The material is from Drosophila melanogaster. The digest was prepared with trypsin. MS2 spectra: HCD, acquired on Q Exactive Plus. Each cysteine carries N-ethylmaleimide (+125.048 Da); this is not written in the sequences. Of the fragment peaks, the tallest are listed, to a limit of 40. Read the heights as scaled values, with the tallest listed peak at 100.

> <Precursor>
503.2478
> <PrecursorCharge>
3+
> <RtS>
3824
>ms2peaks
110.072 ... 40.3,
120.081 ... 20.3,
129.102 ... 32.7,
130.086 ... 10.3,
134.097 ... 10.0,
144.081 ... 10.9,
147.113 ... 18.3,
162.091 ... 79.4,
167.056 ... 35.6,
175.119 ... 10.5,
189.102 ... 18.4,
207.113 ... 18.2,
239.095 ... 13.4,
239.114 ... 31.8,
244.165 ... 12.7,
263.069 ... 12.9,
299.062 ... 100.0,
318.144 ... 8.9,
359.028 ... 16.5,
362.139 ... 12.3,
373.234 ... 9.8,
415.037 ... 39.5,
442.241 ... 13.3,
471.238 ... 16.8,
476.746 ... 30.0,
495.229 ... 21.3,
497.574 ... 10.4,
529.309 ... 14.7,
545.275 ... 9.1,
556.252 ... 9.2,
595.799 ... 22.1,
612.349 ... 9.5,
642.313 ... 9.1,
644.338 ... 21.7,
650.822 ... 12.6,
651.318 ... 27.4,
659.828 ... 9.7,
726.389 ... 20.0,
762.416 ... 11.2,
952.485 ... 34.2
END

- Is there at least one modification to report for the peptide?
  Yes, record acetylation on the N-terminus.

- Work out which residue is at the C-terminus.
  Lysine, i.e. K.

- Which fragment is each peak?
  147.113 (y1); 442.241 (y4); 612.349 (y6); 726.389 (y7); 952.485 (y9); 476.746 (y9(2+)); 545.275 (y10(2+)); 595.799 (y11(2+)); 659.828 (y12(2+)); 318.144 (b2); 556.252 (b4); 129.102 (y1-18); 130.086 (y1-17); 650.822 (y12-18(2+)); 651.318 (y12-17(2+)); 162.091 (a1); 497.574 (p-17(3+)); 239.114 (TH internal); 110.072 (H immonium); 120.081 (F immonium)

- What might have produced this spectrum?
  (ac)-FQTHPENGLSHAK [0.85]